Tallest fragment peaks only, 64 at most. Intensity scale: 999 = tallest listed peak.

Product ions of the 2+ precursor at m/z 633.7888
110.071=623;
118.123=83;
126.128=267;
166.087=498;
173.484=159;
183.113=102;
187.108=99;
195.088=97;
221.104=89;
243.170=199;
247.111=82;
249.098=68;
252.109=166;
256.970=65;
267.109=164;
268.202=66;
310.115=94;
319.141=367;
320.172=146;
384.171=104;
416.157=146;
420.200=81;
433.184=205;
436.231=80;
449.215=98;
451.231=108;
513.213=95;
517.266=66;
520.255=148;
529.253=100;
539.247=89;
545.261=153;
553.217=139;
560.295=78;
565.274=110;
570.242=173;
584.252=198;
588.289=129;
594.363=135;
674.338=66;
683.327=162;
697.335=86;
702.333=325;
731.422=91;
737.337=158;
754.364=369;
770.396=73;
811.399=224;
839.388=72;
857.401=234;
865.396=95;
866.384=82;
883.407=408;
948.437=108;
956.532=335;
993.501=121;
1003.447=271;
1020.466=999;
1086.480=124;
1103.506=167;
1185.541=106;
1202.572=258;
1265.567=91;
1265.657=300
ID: VM(ox)HEALHNHY
ID confidence: very strong, 99%
Lower-ranked matches: none
Precursor error: +1.5 ppm
Share of listed intensity explained: 55%
Backbone bonds with an ion: 7 of 9
Order not fixed by the main ion series: V1-M2, H9-Y10
Fragment ions:
110.071,immonium H
183.113,b2-CH4SO
247.111,b2
249.098,int. HE-H2O
252.109,int. HN
267.109,int. HE
319.141,y2
320.172,b3-CH4SO
384.171,b3
416.157,y3-NH3
433.184,y3
436.231,int. ALHN
449.215,b4-CH4SO
451.231,int. HEAL
513.213,b4
520.255,b5-CH4SO
553.217,y4-NH3
570.242,y4
584.252,b5
683.327,y5
697.335,b6
737.337,y6-NH3
754.364,y6
770.396,b7-CH4SO
865.396,y7-H2O
866.384,y7-NH3
883.407,y7
948.437,b8
1003.447,y8-NH3
1020.466,y8
1103.506,y9-CH4SO

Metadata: The biological source of the sample is Homo sapiens. Conditions of this sample: material: primary breast tumour tissue; clinical group: breast cancer; treatment: none (no chemotherapy before resection); extract: MHC class I-associated peptides. The peptides went into the measurement without being digested by a protease. For these measurements the instrument was Orbitrap Fusion.